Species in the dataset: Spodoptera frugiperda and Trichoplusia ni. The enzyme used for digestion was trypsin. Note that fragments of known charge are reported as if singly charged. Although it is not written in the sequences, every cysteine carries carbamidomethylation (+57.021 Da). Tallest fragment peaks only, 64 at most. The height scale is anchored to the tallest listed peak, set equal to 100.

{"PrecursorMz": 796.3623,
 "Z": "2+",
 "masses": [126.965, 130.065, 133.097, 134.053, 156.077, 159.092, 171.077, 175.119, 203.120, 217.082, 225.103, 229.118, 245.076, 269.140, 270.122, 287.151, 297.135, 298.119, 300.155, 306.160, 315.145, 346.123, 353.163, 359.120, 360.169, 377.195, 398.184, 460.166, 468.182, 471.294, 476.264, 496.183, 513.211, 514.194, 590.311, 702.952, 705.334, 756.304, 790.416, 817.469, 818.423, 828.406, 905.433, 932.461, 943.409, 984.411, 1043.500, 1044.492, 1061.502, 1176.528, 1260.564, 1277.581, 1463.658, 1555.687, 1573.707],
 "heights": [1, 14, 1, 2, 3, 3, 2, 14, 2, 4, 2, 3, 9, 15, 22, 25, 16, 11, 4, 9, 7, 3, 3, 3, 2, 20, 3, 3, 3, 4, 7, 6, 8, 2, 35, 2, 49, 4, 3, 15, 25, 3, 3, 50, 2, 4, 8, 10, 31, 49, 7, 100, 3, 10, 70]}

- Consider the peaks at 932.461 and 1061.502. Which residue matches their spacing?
  The gap comes to 129.041. The residue that fits is glutamate (E), residue mass 129.043.

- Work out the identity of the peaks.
  y1 +R 175.119
y2 +M 306.160
y3 +A 377.195
y4 +V 476.264
y5 +N 590.311
y6 +D 705.334
y7 +I 818.423
y8 +N 932.461
y9 +E 1061.502
y10 +D 1176.528
y11 +T 1277.581
y12 +W 1463.658
b2 +QW 315.145
y3-NH3 360.169
y9-H2O 1043.500
y11-NH3 1260.564
b2-H2O 297.135
b2-NH3 298.119
b3-H2O 398.184
b4-H2O 513.211
b4-NH3 514.194
b8-H2O 984.411
a2 287.151
internal-TD 217.082
internal-ID 229.118
internal-DE 245.076
internal-TDE 346.123
internal-DEN 359.120
internal-TDEN 460.166
imm(W) 159.092

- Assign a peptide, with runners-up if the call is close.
  QWTDENIDNVAMR
ID confidence: very strong

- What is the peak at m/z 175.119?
  You are looking at y1 at m/z 175.119, which corresponds to the last residue (R), charge 1+.

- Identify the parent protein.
  Dynein heavy chain, cytoplasmic (LOC113503403, A0A7E5WLB6, Trichoplusia ni), residues 2837 to 2849.